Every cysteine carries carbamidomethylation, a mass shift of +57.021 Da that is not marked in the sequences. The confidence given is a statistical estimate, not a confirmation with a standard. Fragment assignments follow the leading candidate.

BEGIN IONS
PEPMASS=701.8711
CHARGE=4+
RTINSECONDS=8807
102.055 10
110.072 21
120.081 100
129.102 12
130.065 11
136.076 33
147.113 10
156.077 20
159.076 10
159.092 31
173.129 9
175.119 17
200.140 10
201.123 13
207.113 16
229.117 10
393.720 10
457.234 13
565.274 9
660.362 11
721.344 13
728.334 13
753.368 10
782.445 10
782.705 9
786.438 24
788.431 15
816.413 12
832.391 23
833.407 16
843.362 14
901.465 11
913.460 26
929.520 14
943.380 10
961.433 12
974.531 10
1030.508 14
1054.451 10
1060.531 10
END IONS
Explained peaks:
y1 +K 147.113
y8 786.438
y8^2 393.720
y9 +D 901.465
y10 +E 1030.508
b2^2 +KK 129.102
b12^2 660.362
E immonium 102.055
Y immonium 136.076
Candidate: KKYDLESASAILPSSAIEDPDLGSLGK, possible, 60%
Neutral mass: 2803.455 Da

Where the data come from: The sample under study is from Homo sapiens. Sample details: material: brain tissue; clinical group: idiopathic Parkinson's disease. Peptides were produced with trypsin as the protease. Mass spectrometer: Q Exactive HF. Fragmentation method: HCD.